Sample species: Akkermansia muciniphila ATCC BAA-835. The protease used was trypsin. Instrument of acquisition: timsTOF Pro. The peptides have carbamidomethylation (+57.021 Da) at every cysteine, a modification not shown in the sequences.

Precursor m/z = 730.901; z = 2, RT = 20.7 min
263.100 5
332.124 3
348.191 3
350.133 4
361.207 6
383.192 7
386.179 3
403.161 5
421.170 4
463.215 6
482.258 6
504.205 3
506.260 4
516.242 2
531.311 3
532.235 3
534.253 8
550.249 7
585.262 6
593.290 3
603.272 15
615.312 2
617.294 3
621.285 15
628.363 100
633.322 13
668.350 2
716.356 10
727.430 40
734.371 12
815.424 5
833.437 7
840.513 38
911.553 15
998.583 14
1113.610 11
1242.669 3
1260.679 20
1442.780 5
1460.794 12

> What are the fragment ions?
mz,ion
361.207,y(3) +DVK
531.311,y(5) +AV
628.363,y(6) +P
727.430,y(7) +V
840.513,y(8) +L
911.553,y(9) +A
998.583,y(10) +S
1113.610,y(11) +D
1260.679,y(12) +F
348.191,b(3) +TVF
463.215,b(4) +D
550.249,b(5) +S
621.285,b(6) +A
734.371,b(7) +L
833.437,b(8) +V
1242.669,y(12)-H2O
532.235,b(5)-H2O
603.272,b(6)-H2O
716.356,b(7)-H2O
815.424,b(8)-H2O
593.290,a(6)
1460.794,parent
263.100,int(FD)
332.124,int(FDS-H2O)
350.133,int(FDS)
383.192,int(PAVD)
421.170,int(FDSA)
482.258,int(PAVDV)

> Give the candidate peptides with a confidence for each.
TVFDSALVPAVDVK
Chance of being right: 99%